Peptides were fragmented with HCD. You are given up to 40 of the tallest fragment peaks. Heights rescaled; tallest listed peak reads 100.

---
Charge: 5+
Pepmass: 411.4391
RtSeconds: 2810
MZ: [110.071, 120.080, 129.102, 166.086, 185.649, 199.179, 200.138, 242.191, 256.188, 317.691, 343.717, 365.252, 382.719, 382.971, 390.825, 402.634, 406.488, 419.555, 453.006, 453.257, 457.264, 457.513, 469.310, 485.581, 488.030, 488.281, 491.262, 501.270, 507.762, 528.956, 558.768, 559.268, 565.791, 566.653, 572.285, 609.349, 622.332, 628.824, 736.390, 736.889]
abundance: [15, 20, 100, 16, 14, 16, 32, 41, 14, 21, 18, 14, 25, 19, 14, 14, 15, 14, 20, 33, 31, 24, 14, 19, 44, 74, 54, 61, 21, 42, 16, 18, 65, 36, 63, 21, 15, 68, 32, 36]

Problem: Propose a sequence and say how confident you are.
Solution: NIKIISKIENHEGVRRF
Match confidence: 99%
Other candidates: none in contention

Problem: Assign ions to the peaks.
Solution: 110.071 -> imm. H, 120.080 -> imm. F, 166.086 -> y1, 200.138 -> a2, 317.691 -> y5^2+, 419.555 -> y10^3+, 469.310 -> b4, 491.262 -> y12^3+, 507.762 -> y8^2+, 528.956 -> y13^3+, 566.653 -> y14^3+, 572.285 -> y9^2+, 609.349 -> y15^3+, 628.824 -> y10^2+, 736.390 -> y12^2+, 736.889 -> y12^2+ isotope

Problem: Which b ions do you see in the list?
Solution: b4.